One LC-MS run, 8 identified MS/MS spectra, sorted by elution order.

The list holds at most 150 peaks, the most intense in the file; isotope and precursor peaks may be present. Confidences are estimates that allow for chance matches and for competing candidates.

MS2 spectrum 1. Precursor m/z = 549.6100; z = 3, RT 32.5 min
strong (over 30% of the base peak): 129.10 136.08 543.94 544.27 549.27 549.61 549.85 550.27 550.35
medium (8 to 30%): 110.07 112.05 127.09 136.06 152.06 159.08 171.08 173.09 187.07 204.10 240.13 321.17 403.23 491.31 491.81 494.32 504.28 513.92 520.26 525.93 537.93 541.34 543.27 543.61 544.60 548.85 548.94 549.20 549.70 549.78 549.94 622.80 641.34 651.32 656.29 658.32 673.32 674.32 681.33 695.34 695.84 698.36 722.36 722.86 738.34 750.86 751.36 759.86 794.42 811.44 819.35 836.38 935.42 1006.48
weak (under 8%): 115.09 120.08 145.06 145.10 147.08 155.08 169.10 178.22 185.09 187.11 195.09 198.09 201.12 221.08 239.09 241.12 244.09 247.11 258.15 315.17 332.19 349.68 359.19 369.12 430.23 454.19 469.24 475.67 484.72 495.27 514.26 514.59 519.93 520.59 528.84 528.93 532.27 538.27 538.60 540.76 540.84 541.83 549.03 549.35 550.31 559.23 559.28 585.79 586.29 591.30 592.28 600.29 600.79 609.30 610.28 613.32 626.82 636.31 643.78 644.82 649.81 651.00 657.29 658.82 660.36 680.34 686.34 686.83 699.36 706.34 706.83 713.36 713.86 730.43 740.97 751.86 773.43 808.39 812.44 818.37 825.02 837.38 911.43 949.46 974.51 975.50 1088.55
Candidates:
1) KETAENYLGHTAKNA [firm, 99%]
Molecular formula: C70H111N21O25; Bonds covered: 13 of 14; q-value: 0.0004; Organism: Homo sapiens
Peak identities:
- immonium H, 110.07
- immonium Y, 136.08
- internal-TA-CO, 145.10
- internal-TA-H2O, 155.08
- internal-TA, 173.09
- y2-NH3, 187.07
- internal-GH, 195.09
- y2, 204.10
- b2-H2O, 240.13
- b2-NH3, 241.12
- internal-EN, 244.09
- b2, 258.15
- y3-NH3, 315.17
- y6 2+, 321.17
- y3, 332.19
- y7 2+, 349.68
- b3, 359.19
- y4, 403.23
- b4, 430.23
- y5, 504.28
- parent-H2O 3+, 543.61
- parent-NH3 3+, 543.94
- parent-NH3 3+ iso1, 544.27
- parent-NH3 3+ iso2, 544.60
- parent 3+, 549.61
- b5, 559.28
- y11-H2O 2+, 600.29
- y11 2+, 609.30
- b11 2+, 622.80
- y12-NH3 2+, 636.31
- y6, 641.34
- y12 2+, 644.82
- b12-NH3 2+, 649.81
- b6-NH3, 656.29
- b6-NH3 iso1, 657.29
- b12 2+, 658.32
- b12 2+ iso1, 658.82
- b6, 673.32
- b6 iso1, 674.32
- y7-H2O, 680.34
- y7-NH3, 681.33
- y13-H2O 2+, 686.34
- y13-NH3 2+, 686.83
- y13 2+, 695.34
- y13 2+ iso1, 695.84
- y7, 698.36
- y7 iso1, 699.36
- b13-H2O 2+, 713.36
- b13-H2O 2+ iso1, 713.86
- b13 2+, 722.36
- b13 2+ iso1, 722.86
- y14-H2O 2+, 750.86
- y14-NH3 2+, 751.36
- y14-NH3 2+ iso1, 751.86
- y14 2+, 759.86
- y8-NH3, 794.42
- a7, 808.39
- y8, 811.44
- y8 iso1, 812.44
- b7-H2O, 818.37
- b7-NH3, 819.35
- b7, 836.38
- b7 iso1, 837.38
- b8, 949.46
- y9, 974.51
- y9 iso1, 975.50
- b9, 1006.48
- y10, 1088.55

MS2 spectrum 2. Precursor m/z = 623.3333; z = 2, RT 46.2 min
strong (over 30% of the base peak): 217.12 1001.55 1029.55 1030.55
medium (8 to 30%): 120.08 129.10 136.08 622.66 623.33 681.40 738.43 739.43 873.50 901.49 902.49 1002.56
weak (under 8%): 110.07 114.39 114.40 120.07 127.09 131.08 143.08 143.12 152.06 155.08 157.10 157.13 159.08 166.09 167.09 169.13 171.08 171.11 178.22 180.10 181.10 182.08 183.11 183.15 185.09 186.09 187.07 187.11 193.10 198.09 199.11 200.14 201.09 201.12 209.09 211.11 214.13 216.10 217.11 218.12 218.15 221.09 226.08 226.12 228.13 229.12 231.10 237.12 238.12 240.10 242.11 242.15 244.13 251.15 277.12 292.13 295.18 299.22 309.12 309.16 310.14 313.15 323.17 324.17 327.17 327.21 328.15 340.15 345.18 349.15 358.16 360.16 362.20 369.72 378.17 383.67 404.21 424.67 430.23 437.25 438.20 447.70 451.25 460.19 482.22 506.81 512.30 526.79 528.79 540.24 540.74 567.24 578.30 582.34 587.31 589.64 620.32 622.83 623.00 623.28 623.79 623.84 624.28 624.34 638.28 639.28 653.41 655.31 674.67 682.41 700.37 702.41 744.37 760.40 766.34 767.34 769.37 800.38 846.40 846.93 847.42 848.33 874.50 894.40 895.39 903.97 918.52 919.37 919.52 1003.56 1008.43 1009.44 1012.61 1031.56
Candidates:
1) GRIPSAVGYQPT [good, 95%]
Molecular formula: C55H88N16O17; Bonds covered: 8 of 11; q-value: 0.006; Organism: Homo sapiens
Peak identities:
- y1, 120.07
- internal-VG-CO, 129.10
- internal-SA-CO, 131.08
- immonium Y, 136.08
- internal-AV-CO, 143.12
- internal-VG, 157.10
- internal-SA, 159.08
- internal-AV, 171.11
- internal-PS, 185.09
- internal-GY-CO, 193.10
- y2-H2O, 199.11
- b2, 214.13
- y2, 217.12
- y2 iso1, 218.12
- internal-GY, 221.09
- internal-QP, 226.12
- internal-AVG, 228.13
- internal-YQ, 292.13
- a3, 299.22
- y3-H2O, 327.17
- b3, 327.21
- y3-NH3, 328.15
- y3, 345.18
- internal-GYQ, 349.15
- b8 2+, 369.72
- b9 2+, 451.25
- b6, 582.34
- parent 2+, 623.33
- a7, 653.41
- b7, 681.40
- b7 iso1, 682.41
- b8, 738.43
- b8 iso1, 739.43
- a9, 873.50
- a9 iso1, 874.50
- b9, 901.49
- b9 iso1, 902.49
- a10, 1001.55
- a10 iso1, 1002.56
- a10 iso2, 1003.56
- b10, 1029.55
- b10 iso1, 1030.55
- b10 iso2, 1031.56

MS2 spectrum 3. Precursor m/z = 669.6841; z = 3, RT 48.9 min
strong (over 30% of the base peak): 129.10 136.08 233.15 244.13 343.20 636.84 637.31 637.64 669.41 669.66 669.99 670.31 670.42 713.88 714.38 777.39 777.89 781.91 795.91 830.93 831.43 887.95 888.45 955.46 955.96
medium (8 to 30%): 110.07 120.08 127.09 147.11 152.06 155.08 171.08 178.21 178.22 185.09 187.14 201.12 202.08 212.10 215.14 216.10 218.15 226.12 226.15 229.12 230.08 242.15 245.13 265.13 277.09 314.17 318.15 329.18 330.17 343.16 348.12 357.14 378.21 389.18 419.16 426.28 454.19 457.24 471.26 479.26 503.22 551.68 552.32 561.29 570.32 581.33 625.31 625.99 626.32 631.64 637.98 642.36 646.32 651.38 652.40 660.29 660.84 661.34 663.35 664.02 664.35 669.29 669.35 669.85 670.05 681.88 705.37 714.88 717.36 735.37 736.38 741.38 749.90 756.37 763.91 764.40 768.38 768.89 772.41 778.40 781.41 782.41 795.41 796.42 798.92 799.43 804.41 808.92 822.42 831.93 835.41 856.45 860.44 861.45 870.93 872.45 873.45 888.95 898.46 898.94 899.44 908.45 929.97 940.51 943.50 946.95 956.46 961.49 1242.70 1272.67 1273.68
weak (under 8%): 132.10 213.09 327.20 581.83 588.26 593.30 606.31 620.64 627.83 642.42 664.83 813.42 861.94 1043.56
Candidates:
1) M(+15.99)EAAKVRIQTQPGYANTL [good, 90%]
Molecular formula: C86H143N25O28S; Bonds covered: 11 of 17; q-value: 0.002; Organism: Homo sapiens
Peak identities:
- y1, 132.10
- immonium Y, 136.08
- b2-CH4SO, 213.09
- y2-H2O, 215.14
- y2, 233.15
- b2, 277.09
- internal-PGY, 318.15
- y3-H2O, 329.18
- y3-NH3, 330.17
- internal-IQT, 343.20
- b3, 348.12
- internal-PGYA, 389.18
- b4, 419.16
- internal-IQTQ, 471.26
- internal-PGYAN, 503.22
- b11-H2O 2+, 627.83
- b11 2+, 636.84
- b6, 646.32
- b13-NH3 2+, 705.37
- b13 2+, 713.88
- b13 2+ iso1, 714.38
- b13 2+ iso2, 714.88
- y7-H2O, 717.36
- y7, 735.37
- b14 2+, 795.41
- b14 2+ iso1, 795.91
- b14 2+ iso2, 796.42
- b15-NH3 2+, 822.42
- b15 2+, 830.93
- b15 2+ iso1, 831.43
- b15 2+ iso2, 831.93
- b16 2+, 887.95
- b16 2+ iso1, 888.45
- b16 2+ iso2, 888.95
- b9, 1043.56
- b11, 1272.67
- b11 iso1, 1273.68

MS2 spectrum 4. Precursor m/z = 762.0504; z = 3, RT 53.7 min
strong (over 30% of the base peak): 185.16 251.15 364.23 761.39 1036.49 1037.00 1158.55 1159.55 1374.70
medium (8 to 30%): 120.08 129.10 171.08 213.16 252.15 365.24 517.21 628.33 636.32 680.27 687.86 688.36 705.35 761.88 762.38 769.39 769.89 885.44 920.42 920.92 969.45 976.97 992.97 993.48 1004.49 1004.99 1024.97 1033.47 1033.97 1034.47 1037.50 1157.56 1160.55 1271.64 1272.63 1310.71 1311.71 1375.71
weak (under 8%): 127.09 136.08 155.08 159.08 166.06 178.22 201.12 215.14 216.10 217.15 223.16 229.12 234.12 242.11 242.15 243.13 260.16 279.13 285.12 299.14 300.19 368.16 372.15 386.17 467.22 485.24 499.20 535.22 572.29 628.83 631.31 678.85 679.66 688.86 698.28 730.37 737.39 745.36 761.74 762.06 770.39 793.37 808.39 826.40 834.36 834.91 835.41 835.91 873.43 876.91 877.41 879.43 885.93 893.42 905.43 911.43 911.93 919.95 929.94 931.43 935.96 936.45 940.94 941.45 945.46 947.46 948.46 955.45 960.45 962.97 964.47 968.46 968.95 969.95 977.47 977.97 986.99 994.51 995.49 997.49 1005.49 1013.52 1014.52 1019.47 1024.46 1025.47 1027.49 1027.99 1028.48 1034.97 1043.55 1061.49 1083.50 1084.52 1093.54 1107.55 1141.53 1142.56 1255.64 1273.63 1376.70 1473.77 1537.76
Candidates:
1) VLSGGTTMYPGIADRM(+15.99)QKEIT [firm, 99%]
Molecular formula: C97H162N26O33S2; Bonds covered: 9 of 20; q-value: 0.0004
Peak identities:
- immonium Y, 136.08
- a2, 185.16
- b2, 213.16
- y2-H2O, 215.14
- internal-GGT, 216.10
- internal-GIA, 242.15
- b3, 300.19
- y12-H2O 2+, 678.85
- y12 2+, 687.86
- y12 2+ iso1, 688.36
- y12 2+ iso2, 688.86
- y13-CH4SO 2+, 737.39
- y13 2+, 769.39
- y13 2+ iso1, 769.89
- y13 2+ iso2, 770.39
- y14-NH3 2+, 826.40
- y14 2+, 834.91
- y14 2+ iso1, 835.41
- y14 2+ iso2, 835.91
- y15-NH3 2+, 876.91
- y15-NH3 2+ iso1, 877.41
- y15 2+, 885.44
- y15 2+ iso1, 885.93
- y16 2+, 935.96
- y16 2+ iso1, 936.45
- y17-H2O 2+, 955.45
- y17 2+, 964.47
- y18 2+, 992.97
- y18 2+ iso1, 993.48
- y8-NH3, 1019.47
- y19-H2O 2+, 1027.49
- y19-H2O 2+ iso1, 1027.99
- y19-H2O 2+ iso2, 1028.48
- y9-CH4SO, 1043.55
- y20-NH3 2+, 1084.52
- y9, 1107.55
- y12-CH4SO, 1310.71
- y12-CH4SO iso1, 1311.71
- y12, 1374.70
- y12 iso1, 1375.71
- y12 iso2, 1376.70
- y13-CH4SO, 1473.77
- y13, 1537.76

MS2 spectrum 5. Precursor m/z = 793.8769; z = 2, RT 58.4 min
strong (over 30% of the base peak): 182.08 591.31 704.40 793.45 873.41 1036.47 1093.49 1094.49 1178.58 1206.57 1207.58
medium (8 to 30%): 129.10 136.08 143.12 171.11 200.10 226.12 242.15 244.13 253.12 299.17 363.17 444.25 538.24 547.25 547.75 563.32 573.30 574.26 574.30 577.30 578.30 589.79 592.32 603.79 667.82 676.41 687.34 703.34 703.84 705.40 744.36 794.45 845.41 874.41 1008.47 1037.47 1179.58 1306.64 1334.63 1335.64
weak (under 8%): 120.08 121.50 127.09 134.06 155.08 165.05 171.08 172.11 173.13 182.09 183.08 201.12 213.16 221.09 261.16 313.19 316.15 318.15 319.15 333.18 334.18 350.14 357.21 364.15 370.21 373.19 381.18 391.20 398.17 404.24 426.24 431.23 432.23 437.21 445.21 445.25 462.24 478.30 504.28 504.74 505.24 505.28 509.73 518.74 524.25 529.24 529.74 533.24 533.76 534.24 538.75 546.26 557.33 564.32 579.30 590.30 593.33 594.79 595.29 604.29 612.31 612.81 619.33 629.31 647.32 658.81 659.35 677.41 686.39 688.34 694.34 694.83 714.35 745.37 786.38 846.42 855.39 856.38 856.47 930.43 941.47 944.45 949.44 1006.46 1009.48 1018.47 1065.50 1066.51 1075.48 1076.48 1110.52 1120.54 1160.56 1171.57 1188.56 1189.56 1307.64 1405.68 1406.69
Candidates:
1) SGSGRELGEYGLQAY [firm, 99%]
Molecular formula: C68H103N19O25; Bonds covered: 10 of 14; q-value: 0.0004; Organism: Homo sapiens
Peak identities:
- immonium Y, 136.08
- internal-LG-CO, 143.12
- internal-LG, 171.11
- internal-QA-CO, 172.11
- y1, 182.08
- internal-QA, 200.10
- internal-YG, 221.09
- internal-LQ, 242.15
- y2, 253.12
- internal-GLQ, 299.17
- internal-LQA, 313.19
- internal-YGL, 334.18
- internal-GEY, 350.14
- y3-H2O, 363.17
- y3-NH3, 364.15
- internal-GLQA, 370.21
- y3, 381.18
- b9 2+, 437.21
- b5, 445.21
- internal-YGLQ, 462.24
- b10-H2O 2+, 509.73
- b10 2+, 518.74
- b11-H2O 2+, 538.24
- b11-H2O 2+ iso1, 538.75
- a6, 546.26
- b11 2+, 547.25
- b11 2+ iso1, 547.75
- b6, 574.26
- b12-H2O 2+, 594.79
- b12-H2O 2+ iso1, 595.29
- b12 2+, 603.79
- b12 2+ iso1, 604.29
- b13-H2O 2+, 658.81
- a7, 659.35
- b13 2+, 667.82
- b7, 687.34
- b7 iso1, 688.34
- b14-H2O 2+, 694.34
- b14 2+, 703.34
- b14 2+ iso1, 703.84
- y6, 714.35
- b8, 744.36
- b8 iso1, 745.37
- a9, 845.41
- a9 iso1, 846.42
- b9-H2O, 855.39
- b9-NH3, 856.38
- b9, 873.41
- b9 iso1, 874.41
- a10, 1008.47
- a10 iso1, 1009.48
- b10-H2O, 1018.47
- b10, 1036.47
- b10 iso1, 1037.47
- a11, 1065.50
- a11 iso1, 1066.51
- b11-H2O, 1075.48
- b11-H2O iso1, 1076.48
- b11, 1093.49
- b11 iso1, 1094.49
- a12, 1178.58
- a12 iso1, 1179.58
- b12-H2O, 1188.56
- b12-H2O iso1, 1189.56
- b12, 1206.57
- b12 iso1, 1207.58
- a13, 1306.64
- a13 iso1, 1307.64
- b13, 1334.63
- b13 iso1, 1335.64
- b14, 1405.68
- b14 iso1, 1406.69

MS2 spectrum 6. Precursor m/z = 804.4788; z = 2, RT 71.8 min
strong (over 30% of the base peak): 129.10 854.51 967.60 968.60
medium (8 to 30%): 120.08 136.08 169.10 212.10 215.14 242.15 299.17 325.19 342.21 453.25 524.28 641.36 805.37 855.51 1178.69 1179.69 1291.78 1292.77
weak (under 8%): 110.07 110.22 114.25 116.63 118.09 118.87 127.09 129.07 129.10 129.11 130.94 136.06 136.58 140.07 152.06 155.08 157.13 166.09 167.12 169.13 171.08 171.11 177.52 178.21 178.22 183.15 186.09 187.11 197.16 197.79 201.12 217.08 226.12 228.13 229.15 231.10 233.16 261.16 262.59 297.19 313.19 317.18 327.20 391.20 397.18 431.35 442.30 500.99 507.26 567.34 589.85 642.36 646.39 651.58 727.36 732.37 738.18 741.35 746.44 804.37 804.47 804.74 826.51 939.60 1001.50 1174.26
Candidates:
1) KVTIAQGGVLPNIQAV [good, 90%]
Molecular formula: C72H126N20O21; Bonds covered: 6 of 15; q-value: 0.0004
Peak identities:
- y1, 118.09
- y2-H2O, 171.11
- y3-H2O, 299.17
- internal-IAQ, 313.19
- y3, 317.18
- internal-LPN, 325.19
- internal-GGVL, 327.20
- b4, 442.30
- internal-PNIQ, 453.25
- internal-PNIQA, 524.28
- b12 2+, 589.85
- y6, 641.36
- y6 iso1, 642.36
- b13 2+, 646.39
- a9, 826.51
- b9, 854.51
- b9 iso1, 855.51
- a10, 939.60
- b10, 967.60
- b10 iso1, 968.60
- b12, 1178.69
- b12 iso1, 1179.69
- b13, 1291.78
- b13 iso1, 1292.77

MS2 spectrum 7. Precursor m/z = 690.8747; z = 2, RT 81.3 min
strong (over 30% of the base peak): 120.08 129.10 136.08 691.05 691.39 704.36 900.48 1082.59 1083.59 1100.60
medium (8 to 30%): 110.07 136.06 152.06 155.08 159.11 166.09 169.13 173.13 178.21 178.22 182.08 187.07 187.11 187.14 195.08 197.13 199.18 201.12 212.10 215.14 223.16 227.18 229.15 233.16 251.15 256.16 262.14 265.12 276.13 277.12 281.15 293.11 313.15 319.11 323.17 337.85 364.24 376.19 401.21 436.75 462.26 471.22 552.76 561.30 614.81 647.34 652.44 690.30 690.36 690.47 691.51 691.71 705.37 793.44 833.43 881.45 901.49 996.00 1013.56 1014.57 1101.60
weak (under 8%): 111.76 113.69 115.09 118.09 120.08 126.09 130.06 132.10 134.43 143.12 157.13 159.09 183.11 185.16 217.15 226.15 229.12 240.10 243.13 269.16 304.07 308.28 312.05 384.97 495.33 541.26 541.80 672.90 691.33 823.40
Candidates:
1) KEEIFGPVLSVY [firm, 99%]
Molecular formula: C66H101N13O19; Bonds covered: 7 of 11; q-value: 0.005; Organism: Homo sapiens
Peak identities:
- immonium F, 120.08
- immonium Y, 136.08
- y1, 182.08
- y2, 281.15
- b7 2+, 401.21
- b10-H2O 2+, 541.80
- b5, 647.34
- b6, 704.36
- b6 iso1, 705.37
- b8, 900.48
- b8 iso1, 901.49
- b9, 1013.56
- b9 iso1, 1014.57
- b10-H2O, 1082.59
- b10-H2O iso1, 1083.59
- b10, 1100.60
- b10 iso1, 1101.60

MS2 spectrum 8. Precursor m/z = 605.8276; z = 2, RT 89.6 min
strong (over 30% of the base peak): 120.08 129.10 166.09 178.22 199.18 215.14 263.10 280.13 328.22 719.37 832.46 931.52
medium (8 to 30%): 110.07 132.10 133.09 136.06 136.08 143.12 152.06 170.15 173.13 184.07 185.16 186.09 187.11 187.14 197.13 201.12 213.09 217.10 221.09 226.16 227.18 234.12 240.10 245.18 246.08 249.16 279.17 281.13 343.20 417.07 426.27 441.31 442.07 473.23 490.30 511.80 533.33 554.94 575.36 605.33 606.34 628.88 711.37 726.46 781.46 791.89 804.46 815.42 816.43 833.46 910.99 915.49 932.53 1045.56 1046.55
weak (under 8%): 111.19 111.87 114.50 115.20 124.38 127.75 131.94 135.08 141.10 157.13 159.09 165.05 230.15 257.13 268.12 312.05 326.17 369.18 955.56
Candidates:
1) KTFLDNLVNF [good, 85%]
2) KTFIDNLVNF [speculative, 15%]
I/L variants: identical fragment masses.
Molecular formula: C57H87N13O16; Bonds covered: 6 of 9
Peak identities for the first candidate:
- immonium F, 120.08
- y1, 166.09
- b2, 230.15
- y2-NH3, 263.10
- y2, 280.13
- b4, 490.30
- b6, 719.37
- a7, 804.46
- b7-NH3, 815.42
- b7-NH3 iso1, 816.43
- b7, 832.46
- b7 iso1, 833.46
- b8, 931.52
- b8 iso1, 932.53
- b9, 1045.56

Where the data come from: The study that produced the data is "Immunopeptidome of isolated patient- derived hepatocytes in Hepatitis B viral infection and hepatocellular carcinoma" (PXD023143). Species: Homo sapiens. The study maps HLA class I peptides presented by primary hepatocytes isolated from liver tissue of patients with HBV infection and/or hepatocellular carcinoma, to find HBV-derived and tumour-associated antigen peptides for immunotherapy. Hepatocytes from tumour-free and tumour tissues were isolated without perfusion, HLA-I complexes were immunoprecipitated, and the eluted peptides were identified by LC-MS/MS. Recorded for this sample: extract: HLA-I bound peptides (immunoprecipitation). Protease: none. MS/MS on Orbitrap Fusion Lumos, fragmentation by HCD.